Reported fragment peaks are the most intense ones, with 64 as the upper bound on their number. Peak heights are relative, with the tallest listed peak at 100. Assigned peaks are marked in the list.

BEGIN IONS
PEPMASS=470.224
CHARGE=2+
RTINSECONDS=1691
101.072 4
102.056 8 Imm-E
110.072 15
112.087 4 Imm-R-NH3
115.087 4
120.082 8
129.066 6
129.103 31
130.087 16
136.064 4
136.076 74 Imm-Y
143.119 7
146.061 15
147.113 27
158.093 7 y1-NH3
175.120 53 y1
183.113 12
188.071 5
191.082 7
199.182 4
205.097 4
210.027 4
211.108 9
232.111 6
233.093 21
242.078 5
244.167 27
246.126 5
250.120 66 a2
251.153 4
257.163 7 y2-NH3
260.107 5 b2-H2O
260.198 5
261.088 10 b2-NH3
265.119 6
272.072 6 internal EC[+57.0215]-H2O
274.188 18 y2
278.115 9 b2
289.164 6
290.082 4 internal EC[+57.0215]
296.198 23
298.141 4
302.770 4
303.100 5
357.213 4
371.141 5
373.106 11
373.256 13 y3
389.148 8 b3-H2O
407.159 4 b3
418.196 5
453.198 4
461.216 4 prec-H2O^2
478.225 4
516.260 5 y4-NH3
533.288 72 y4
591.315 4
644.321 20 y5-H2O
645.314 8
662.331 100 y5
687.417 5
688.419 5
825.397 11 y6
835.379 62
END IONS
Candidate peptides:
1) NYEC[+57.0215]VVR | 99%
Modifications: carbamidomethylation on C4; Formula: C39H62N12O13S; Theoretical neutral mass: 938.4280 Da; Matched intensity: 55%; Backbone bonds with an ion: 6 of 6; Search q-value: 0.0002; Neutral mass: 938.433 Da; Residues the ladder does not order: none

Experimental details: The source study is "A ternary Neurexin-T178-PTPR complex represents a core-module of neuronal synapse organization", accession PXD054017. Organisms in this study: Mus musculus and Rattus norvegicus. For digestion, trypsin was used. Note that fragmentation was by HCD.